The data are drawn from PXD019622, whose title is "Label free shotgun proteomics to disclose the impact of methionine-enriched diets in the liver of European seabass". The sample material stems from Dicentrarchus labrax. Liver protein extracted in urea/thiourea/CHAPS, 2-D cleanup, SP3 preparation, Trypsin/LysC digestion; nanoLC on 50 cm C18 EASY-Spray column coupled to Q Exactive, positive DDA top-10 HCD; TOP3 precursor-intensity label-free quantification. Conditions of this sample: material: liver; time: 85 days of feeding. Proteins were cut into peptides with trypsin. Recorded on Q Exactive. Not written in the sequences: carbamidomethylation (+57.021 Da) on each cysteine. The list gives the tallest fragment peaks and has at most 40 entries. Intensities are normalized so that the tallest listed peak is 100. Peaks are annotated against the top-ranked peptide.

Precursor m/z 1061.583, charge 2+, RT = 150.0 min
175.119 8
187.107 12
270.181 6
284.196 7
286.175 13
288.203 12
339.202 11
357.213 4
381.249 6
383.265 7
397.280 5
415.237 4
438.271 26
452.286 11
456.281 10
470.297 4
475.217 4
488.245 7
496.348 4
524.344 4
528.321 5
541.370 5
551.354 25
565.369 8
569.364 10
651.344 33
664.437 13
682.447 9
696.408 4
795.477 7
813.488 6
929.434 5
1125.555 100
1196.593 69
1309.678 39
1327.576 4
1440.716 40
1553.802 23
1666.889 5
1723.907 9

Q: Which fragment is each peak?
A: 175.119 = y1 | 187.107 = b2 | 270.181 = int. VLG | 284.196 = int. LGL | 286.175 = b3 | 288.203 = y2 | 381.249 = b4-H2O | 383.265 = int. VLGL | 397.280 = int. LGLL | 415.237 = int. GLLM | 438.271 = b5-H2O | 456.281 = b5 | 475.217 = int. PVYD | 541.370 = a6 | 551.354 = b6-H2O | 569.364 = b6 | 651.344 = y5 | 664.437 = b7-H2O | 682.447 = b7 | 795.477 = b8-H2O | 813.488 = b8 | 929.434 = y7 | 1125.555 = y9 | 1196.593 = y10 | 1309.678 = y11 | 1440.716 = y12 | 1553.802 = y13 | 1666.889 = y14 | 1723.907 = y15

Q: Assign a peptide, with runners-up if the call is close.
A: SVVLGLLMLAPVYDAYELR
Chance of being right: 99%

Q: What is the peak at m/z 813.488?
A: mz=813.488; ion=b8; description=the first 8 residues (SVVLGLLM), charge 1+

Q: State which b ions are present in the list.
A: b2, b3, b5, b6, b7 and b8.

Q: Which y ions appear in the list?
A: y1, y2, y5, y7, y9, y10, y11, y12, y13, y14 and y15.